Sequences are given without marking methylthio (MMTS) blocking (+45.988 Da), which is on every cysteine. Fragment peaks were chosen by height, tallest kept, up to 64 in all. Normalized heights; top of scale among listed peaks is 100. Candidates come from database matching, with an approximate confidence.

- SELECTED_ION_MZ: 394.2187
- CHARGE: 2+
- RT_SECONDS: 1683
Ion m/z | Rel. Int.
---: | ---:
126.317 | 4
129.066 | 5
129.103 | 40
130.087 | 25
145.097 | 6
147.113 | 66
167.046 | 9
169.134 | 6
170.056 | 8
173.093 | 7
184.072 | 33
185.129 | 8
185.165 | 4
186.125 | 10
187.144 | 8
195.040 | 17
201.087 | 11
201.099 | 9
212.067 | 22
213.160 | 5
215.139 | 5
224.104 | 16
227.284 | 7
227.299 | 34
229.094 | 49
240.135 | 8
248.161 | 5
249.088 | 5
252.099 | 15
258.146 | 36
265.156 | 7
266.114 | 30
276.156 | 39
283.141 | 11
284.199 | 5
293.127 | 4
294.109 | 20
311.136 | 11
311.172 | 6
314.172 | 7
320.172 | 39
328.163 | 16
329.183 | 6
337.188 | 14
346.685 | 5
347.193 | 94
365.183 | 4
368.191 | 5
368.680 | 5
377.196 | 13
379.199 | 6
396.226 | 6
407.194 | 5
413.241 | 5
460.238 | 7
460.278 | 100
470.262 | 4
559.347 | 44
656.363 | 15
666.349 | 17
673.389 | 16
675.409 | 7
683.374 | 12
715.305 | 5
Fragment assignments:
147.11	y1
276.16	y2
347.19	y3
460.28	y4
559.35	y5
673.39	y6
229.09	b2
328.16	b3
129.10	y1-H2O
130.09	y1-NH3
258.15	y2-H2O
329.18	y3-H2O
656.36	y6-NH3
212.07	b2-NH3
311.14	b3-NH3
201.10	a2
173.09	int AE-CO
185.13	int LA
185.17	int VL-CO
201.09	int AE
213.16	int VL
284.20	int VLA
314.17	int LAE
413.24	int VLAE
Top candidate: NNVLAEK (99%)
PTMs: none; Molecular formula: C33H58N10O12; Theoretical neutral mass: 786.4236 Da; Mass error: -0.9 ppm; Explained intensity: 60%; Precursor neutral mass: 786.423 Da; Stretches of unproven order: none

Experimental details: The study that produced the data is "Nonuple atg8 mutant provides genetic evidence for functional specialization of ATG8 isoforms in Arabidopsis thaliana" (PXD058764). The sample derives from Arabidopsis thaliana. The sample: strain: Col-0; material: seedlings, 7-day-old; extract: streptavidin pull-down of biotinylated proteins, on-bead trypsin digest. Proteins were cut into peptides with trypsin. Measured on Orbitrap Exploris 480 (HCD).